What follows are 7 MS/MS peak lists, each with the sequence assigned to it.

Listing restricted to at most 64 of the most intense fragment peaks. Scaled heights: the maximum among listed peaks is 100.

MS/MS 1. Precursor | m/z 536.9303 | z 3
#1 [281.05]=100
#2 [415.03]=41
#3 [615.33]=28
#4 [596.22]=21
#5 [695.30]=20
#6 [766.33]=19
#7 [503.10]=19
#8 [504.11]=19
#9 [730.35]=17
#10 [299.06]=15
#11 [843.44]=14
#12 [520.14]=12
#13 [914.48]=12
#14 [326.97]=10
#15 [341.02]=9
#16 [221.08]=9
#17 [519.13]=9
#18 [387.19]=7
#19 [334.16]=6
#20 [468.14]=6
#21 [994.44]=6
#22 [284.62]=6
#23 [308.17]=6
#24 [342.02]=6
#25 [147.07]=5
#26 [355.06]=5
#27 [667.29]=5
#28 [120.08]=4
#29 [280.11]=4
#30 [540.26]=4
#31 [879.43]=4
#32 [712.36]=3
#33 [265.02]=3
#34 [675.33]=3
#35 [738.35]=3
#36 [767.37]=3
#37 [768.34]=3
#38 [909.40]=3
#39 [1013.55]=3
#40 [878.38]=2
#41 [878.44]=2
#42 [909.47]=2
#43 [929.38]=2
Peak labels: 615.33 y5, 308.17 y5^2+, 730.35 y6, 843.44 y7, 914.48 y8, 1013.55 y9, 596.22 b4, 695.30 b5, 766.33 b6, 879.43 b7, 994.44 b8, 387.19 y3-H2O, 712.36 y6-H2O, 468.14 C[Carbamidomethyl]C[Carbamidomethyl]F internal, 120.08 immonium F
Best hit: KC[Carbamidomethyl]C[Carbamidomethyl]FVALDPIEEK - highly likely
Formula: C70H113N17O22S2
Bond coverage: 5 of 12
From protein: Actin-like protein 7A (ACTL7A, A0A8D1FNL3)
Protein positions: 282-294
Taxon: Sus scrofa

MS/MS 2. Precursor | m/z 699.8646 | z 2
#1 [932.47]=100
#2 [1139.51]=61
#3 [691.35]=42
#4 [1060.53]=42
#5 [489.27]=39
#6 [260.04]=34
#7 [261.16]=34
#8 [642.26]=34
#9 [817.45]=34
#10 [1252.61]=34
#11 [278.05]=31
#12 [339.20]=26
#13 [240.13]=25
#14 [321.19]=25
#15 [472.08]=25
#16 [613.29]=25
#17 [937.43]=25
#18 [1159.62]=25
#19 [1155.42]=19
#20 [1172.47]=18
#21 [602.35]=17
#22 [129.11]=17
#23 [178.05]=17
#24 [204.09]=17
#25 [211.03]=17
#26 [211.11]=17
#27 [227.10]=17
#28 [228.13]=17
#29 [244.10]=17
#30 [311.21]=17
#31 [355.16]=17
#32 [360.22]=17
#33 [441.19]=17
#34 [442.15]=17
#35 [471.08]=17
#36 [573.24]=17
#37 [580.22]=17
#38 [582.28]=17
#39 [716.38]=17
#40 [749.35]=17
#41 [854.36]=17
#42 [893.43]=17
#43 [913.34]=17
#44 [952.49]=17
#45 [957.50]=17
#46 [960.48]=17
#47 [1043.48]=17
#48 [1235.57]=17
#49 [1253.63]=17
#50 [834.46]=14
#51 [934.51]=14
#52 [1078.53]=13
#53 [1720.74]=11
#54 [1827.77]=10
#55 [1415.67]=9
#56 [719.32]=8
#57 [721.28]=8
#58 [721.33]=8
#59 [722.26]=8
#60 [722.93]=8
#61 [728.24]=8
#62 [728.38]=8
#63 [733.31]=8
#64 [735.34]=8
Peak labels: 261.16 y2, 360.22 y3, 489.27 y4, 602.35 y5, 716.38 y6, 817.45 y7, 932.47 y8, 1060.53 y9, 1159.62 y10, 240.13 b2, 339.20 b3, 1252.61 b11, 321.19 b3-H2O, 893.43 b8-NH3, 1235.57 b11-NH3, 311.21 a3, 691.35 prec-NH3^2+
Best hit: [Gln->pyro-Glu]-QKVQDTNLEVNK - almost certain
Formula: C59H99N17O22
Bond coverage: 10 of 11
From protein: Testis specific 10 (TSGA10, A0A8D1HWX1)
Protein positions: 581-592
Taxon: Sus scrofa

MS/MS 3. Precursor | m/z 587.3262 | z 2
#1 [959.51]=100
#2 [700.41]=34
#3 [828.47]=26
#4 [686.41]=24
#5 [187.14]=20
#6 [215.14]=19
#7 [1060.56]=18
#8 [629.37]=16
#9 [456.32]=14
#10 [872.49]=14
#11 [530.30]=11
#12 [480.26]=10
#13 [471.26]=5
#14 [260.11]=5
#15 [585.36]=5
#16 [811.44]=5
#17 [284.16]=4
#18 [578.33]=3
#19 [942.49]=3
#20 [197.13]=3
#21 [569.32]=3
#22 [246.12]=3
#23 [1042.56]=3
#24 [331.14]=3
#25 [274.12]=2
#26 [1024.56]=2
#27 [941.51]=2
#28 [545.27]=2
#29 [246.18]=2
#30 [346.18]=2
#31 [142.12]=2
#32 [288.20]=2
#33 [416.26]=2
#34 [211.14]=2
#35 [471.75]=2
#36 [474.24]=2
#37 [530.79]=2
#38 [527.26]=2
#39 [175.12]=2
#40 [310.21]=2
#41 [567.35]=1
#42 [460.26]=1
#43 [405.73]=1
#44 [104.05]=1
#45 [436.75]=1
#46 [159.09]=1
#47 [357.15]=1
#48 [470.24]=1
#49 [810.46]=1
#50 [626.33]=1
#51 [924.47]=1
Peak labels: 175.12 y1, 288.20 y2, 416.26 y3, 530.30 y4, 629.37 y5, 700.41 y6, 828.47 y7, 959.51 y8, 480.26 y8^2+, 215.14 b2, 346.18 b3, 474.24 b4, 545.27 b5, 811.44 y7-NH3, 942.49 y8-NH3, 471.75 y8-NH3^2+, 197.13 b2-H2O, 527.26 b5-H2O, 626.33 b6-H2O, 187.14 a2, 260.11 MQ internal, 331.14 MQA internal, 104.05 immonium M
Best hit: TIMQAVNQIR - almost certain
Formula: C49H88N16O15S
Bond coverage: 8 of 9

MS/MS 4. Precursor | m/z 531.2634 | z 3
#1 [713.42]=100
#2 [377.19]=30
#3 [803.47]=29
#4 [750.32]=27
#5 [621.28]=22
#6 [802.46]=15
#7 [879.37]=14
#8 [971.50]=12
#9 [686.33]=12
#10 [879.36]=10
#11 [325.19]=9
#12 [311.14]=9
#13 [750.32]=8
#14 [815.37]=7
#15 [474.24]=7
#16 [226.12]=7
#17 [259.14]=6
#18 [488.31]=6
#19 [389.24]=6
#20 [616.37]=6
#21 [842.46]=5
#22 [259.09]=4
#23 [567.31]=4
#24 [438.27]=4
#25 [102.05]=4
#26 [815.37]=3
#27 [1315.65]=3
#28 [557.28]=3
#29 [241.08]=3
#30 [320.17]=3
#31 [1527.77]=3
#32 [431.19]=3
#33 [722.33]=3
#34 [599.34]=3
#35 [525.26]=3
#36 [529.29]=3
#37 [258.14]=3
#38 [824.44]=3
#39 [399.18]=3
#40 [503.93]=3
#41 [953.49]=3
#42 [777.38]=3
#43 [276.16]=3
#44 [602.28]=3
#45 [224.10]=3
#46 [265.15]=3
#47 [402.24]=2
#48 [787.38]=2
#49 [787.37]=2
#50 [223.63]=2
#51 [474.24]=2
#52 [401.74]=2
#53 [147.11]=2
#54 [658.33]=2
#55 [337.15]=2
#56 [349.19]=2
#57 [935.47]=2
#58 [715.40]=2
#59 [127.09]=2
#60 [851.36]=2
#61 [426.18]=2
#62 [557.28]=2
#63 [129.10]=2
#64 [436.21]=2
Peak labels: 147.11 y1, 276.16 y2, 389.24 y3, 488.31 y4, 616.37 y5, 713.42 y6, 842.46 y7, 971.50 y8, 320.17 b2, 377.19 b3, 474.24 b4, 621.28 b5, 311.14 b5^2+, 750.32 b6, 879.37 b7, 602.28 b10^2+, 129.10 y1-H2O, 258.14 y2-H2O, 599.34 y5-NH3, 824.44 y7-H2O, 953.49 y8-H2O, 557.28 b5-CH4SO, 686.33 b6-CH4SO, 815.37 b7-CH4SO, 431.19 b7-H2O^2+, 349.19 a3, 722.33 a6, 525.26 prec-H2O^3+, 226.12 PQ internal, 241.08 EE-H2O internal, 259.09 EE internal, 325.19 PQV internal, 438.27 PQVI internal, 567.31 PQVIE internal, 102.05 immonium E
Best hit: RYGPM[Oxidation]EEPQVIEK - almost certain
Formula: C69H110N18O23S
Bond coverage: 11 of 12
From protein: Phospholipid hydroperoxide glutathione peroxidase (GPX4, P36968)
Protein positions: 179-191
Taxon: Sus scrofa

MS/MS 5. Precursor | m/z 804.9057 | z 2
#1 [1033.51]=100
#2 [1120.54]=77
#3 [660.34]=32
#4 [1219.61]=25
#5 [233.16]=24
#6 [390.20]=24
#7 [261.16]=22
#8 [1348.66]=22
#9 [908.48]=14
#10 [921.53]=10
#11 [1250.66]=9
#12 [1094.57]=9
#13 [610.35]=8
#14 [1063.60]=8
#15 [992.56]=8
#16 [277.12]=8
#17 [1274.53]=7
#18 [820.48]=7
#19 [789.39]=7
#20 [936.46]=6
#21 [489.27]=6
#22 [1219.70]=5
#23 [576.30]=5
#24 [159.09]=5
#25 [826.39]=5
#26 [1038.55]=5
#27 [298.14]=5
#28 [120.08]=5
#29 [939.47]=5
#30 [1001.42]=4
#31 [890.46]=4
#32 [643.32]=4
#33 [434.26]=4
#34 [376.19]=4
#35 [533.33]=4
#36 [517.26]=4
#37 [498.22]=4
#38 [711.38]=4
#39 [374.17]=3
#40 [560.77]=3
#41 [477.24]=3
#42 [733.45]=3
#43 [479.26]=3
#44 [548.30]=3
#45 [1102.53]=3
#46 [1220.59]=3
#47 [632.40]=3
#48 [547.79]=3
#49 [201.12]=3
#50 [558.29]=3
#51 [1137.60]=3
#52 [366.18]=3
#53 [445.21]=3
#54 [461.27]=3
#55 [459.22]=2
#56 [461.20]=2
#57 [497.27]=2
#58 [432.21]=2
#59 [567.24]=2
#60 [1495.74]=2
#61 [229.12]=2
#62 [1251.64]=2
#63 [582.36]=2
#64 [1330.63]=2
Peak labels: 660.34 y5, 789.39 y6, 936.46 y7, 1033.51 y8, 517.26 y8^2+, 1120.54 y9, 560.77 y9^2+, 1219.61 y10, 1348.66 y11, 1495.74 y12, 261.16 b2, 390.20 b3, 489.27 b4, 576.30 b5, 643.32 y5-NH3, 1102.53 y9-H2O, 558.29 b5-H2O, 233.16 a2, 461.27 a4, 201.12 EV-CO internal, 229.12 EV internal, 277.12 FE internal, 374.17 PFE internal, 376.19 FEV internal, 461.20 SPFE internal, 120.08 immonium F, 159.09 immonium W
Best hit: LFEVSPFEPWTTR - almost certain
Formula: C77H109N17O21
Bond coverage: 8 of 12

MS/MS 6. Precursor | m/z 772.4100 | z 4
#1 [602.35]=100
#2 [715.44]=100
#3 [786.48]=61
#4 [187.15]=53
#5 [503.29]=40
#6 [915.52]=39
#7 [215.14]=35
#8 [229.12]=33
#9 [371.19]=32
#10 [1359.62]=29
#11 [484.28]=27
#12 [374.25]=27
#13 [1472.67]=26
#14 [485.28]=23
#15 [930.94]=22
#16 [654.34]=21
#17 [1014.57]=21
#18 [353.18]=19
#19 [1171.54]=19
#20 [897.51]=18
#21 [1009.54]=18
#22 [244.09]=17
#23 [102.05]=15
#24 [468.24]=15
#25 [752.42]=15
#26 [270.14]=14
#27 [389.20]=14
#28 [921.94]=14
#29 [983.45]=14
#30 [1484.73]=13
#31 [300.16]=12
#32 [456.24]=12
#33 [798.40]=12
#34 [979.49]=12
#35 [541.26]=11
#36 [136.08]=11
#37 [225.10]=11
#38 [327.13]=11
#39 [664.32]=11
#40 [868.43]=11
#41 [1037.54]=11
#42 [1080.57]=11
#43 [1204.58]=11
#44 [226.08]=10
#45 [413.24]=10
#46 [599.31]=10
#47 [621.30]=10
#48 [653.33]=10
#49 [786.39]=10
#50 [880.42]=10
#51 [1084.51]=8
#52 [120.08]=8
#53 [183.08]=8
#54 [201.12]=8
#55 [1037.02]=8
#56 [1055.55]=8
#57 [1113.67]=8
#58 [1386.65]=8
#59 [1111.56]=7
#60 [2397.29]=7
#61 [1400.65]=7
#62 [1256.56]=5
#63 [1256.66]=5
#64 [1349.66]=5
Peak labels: 374.25 y3, 503.29 y4, 602.35 y5, 715.44 y6, 786.48 y7, 915.52 y8, 1014.57 y9, 1113.67 y10, 2397.29 y23, 215.14 b2, 389.20 b4, 930.94 b19^2+, 1037.02 b21^2+, 485.28 y4-H2O, 897.51 y8-H2O, 371.19 b4-H2O, 484.28 b5-H2O, 1204.58 b13-H2O, 921.94 b19-H2O^2+, 187.15 a2, 225.10 HS internal, 226.08 EN-H2O internal, 229.12 DL internal, 244.09 EN internal, 300.16 VEA internal, 413.24 VEAI internal
Best hit: TLSSISTSTDAASVVHSTDLVVEAIVENLK - highly likely
Formula: C132H224N34O50
Bond coverage: 12 of 29
From protein: Hydroxyacyl-coenzyme A dehydrogenase, mitochondrial (HADH, P00348)
Protein positions: 96-125
Taxon: Sus scrofa

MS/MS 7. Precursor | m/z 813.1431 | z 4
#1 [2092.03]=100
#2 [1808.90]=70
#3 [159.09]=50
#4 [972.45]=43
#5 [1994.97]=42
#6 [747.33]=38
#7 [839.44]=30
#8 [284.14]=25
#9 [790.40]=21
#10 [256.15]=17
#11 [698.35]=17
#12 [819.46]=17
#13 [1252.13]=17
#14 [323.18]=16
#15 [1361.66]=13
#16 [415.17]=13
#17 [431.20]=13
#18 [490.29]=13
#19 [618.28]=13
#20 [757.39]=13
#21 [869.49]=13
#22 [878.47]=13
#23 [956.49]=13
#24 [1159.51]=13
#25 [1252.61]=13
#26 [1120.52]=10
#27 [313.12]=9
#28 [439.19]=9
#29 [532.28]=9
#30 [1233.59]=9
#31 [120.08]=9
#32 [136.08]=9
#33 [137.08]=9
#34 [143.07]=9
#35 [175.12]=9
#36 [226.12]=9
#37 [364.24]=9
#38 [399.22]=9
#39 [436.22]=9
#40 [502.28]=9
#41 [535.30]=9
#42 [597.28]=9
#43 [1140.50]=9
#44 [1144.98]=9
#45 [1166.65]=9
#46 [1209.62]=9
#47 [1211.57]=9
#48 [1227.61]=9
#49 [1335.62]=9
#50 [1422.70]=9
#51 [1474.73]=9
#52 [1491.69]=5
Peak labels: 175.12 y1, 839.44 y13^2+, 1808.90 y14, 1994.97 y15, 2092.03 y16, 1252.13 y20^2+, 618.28 b7, 747.33 b8, 972.45 b11, 1120.52 y8-NH3, 1233.59 y9-NH3, 1361.66 y10-NH3, 1474.73 y11-NH3, 1140.50 b12-H2O, 226.12 PGA internal, 415.17 YHN internal, 120.08 immonium F, 159.09 immonium W
Best hit: VVGGM[Oxidation]SAEPGAWPWMVSLQIFMYHNNRR - highly likely
Formula: C146H217N41O38S3
Bond coverage: 8 of 27

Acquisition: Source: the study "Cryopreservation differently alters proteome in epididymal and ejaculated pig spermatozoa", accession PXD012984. The sample was obtained from Sus scrofa domesticus. Proteolytic enzyme: trypsin. Instrument of acquisition: TripleTOF 5600.